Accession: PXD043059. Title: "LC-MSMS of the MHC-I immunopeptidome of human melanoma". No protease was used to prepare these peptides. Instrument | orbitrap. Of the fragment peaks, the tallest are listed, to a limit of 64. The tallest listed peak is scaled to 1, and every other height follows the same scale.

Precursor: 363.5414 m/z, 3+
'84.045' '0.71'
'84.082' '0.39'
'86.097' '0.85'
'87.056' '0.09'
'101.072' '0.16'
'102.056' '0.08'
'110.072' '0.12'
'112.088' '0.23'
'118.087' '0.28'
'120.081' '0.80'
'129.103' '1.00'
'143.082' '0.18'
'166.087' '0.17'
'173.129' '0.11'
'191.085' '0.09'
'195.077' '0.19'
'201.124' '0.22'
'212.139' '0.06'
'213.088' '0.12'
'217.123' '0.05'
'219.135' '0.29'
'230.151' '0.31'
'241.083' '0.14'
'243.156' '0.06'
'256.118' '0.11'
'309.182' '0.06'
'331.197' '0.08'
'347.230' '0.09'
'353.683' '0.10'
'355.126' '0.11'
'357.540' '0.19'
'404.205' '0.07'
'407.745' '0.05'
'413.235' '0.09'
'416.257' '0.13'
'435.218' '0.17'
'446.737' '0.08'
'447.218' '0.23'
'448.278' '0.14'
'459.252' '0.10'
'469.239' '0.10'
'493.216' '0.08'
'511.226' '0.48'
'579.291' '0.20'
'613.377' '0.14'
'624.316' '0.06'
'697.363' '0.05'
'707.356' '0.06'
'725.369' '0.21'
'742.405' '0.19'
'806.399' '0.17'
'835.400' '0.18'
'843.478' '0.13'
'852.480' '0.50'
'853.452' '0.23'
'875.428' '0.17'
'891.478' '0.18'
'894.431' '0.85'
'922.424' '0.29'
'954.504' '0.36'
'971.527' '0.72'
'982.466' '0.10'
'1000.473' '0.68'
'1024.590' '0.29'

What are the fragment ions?
86.10: immonium L/I; 971.53: b8; 84.05: immonium E-H2O; 511.23: b4-NH3; 84.08: immonium K-NH3; 954.50: b8-NH3; 219.14: y2; 118.09: y1; 853.45: b7-NH3; 112.09: immonium R-NH3; 201.12: y2-H2O; 357.54: parent-H2O^3+; 101.07: a1; 241.08: b2-NH3; 448.28: y4; 416.26: y7^2+; 355.13: b3-NH3; 256.12: b4-NH3^2+; 347.23: y3; 87.06: immonium N; 331.20: internal TKT; 102.06: immonium E; 624.32: b5-NH3; 407.75: y7-NH3^2+

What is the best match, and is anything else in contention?
QENRITKTV
Assignment confidence: 99%

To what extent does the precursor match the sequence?
+3.5 ppm, based on a calculated m/z of 363.5401.

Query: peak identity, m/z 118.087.
Ion y1 is the peak at m/z 118.087: the last residue (V), charge 1+.